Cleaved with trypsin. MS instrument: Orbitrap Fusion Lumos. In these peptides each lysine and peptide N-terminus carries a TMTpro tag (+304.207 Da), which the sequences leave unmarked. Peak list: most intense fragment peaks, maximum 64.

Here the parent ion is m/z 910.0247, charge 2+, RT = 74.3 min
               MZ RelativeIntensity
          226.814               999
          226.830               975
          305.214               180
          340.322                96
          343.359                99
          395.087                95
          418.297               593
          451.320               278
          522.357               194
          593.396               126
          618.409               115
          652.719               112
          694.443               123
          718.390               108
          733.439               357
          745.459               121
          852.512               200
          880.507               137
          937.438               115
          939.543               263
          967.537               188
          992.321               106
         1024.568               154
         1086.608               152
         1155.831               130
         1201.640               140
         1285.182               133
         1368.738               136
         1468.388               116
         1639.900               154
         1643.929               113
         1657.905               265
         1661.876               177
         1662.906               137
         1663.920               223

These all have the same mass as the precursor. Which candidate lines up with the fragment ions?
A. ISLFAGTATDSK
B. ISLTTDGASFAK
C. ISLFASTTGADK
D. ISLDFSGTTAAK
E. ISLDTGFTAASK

ISLDFSGTTAAK, labeled D.

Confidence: confident, 99%
Assigned peaks:
ion	m/z
b1	418.297
b4	733.439
y1	451.320
y7	939.543
y6	852.512
y2	522.357
b6	967.537
intact tag	305.214
b7	1024.568
y8	1086.608
y9	1201.640
b5	880.507
b11	1368.738
y3	593.396
y4	694.443
b3	618.409